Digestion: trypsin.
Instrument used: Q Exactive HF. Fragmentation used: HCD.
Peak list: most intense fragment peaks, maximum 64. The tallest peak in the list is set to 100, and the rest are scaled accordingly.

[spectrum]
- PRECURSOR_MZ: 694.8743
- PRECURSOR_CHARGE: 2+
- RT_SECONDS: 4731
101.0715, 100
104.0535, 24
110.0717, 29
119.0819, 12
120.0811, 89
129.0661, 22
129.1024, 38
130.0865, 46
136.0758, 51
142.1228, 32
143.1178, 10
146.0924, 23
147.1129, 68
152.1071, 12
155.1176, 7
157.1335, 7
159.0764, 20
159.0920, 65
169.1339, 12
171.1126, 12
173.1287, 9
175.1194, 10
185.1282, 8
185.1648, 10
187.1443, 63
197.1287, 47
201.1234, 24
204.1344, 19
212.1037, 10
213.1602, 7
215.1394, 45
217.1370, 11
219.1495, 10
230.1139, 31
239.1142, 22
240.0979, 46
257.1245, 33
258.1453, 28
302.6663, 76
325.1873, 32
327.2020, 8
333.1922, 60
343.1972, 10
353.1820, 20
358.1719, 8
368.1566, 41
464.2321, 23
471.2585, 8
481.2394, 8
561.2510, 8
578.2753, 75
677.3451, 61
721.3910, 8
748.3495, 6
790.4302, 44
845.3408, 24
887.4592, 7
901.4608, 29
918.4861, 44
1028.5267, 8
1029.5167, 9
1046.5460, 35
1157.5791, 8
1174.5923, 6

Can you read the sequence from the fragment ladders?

The precursor at m/z 694.8743 with charge 2+ has a neutral mass of 1387.734 Da.

Start at 19.018 (water plus a proton) and follow the y series from the C-terminus:
y1 147.1129: +128.0951 = K
y2 333.1922: +186.0793 = W
y3 464.2321: +131.0399 = M
y4 578.2753: +114.0432 = N
y5 677.3451: +99.0698 = V
y6 790.4302: +113.0851 = L/I
y7 918.4861: +128.0559 = Q
y8 1046.5460: +128.0599 = Q
What is left from the last y ion to MH+: 342.20 = perhaps R + W (order unknown)

b series, read from the N-terminus, starting from a proton (1.007):
b2 215.1394: +214.1321 = perhaps L/I + T (order unknown)
b3 343.1972: +128.0578 = Q
b4 471.2585: +128.0613 = Q

Combined: <gap 214.1321>QQQLVNMWK. These steps give only the mass of each gap. Mass does not tell L from I, so L stands for either.

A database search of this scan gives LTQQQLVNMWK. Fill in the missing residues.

- LT: calculated 214.132, observed 214.1321
Total: 1387.728 Da calculated, 1387.734 Da from the precursor.

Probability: 0.99
Assignments:
| m/z | ion |
|---|---|
| 147.11 | y1 |
| 333.19 | y2 |
| 464.23 | y3 |
| 578.28 | y4 |
| 677.35 | y5 |
| 790.43 | y6 |
| 918.49 | y7 |
| 1046.55 | y8 |
| 215.14 | b2 |
| 343.20 | b3 |
| 471.26 | b4 |
| 129.10 | y1-H2O |
| 130.09 | y1-NH3 |
| 561.25 | y4-NH3 |
| 901.46 | y7-NH3 |
| 1029.52 | y8-NH3 |
| 1157.58 | y9-NH3 |
| 197.13 | b2-H2O |
| 325.19 | b3-H2O |
| 187.14 | a2 |
| 185.16 | internal LV-CO |
| 212.10 | internal TQ-H2O |
| 213.16 | internal LV |
| 230.11 | internal TQ |
| 257.12 | internal QQ |
| 327.20 | internal LVN |
| 358.17 | internal TQQ |
| 101.07 | imm Q |
| 104.05 | imm M |
| 159.09 | imm W |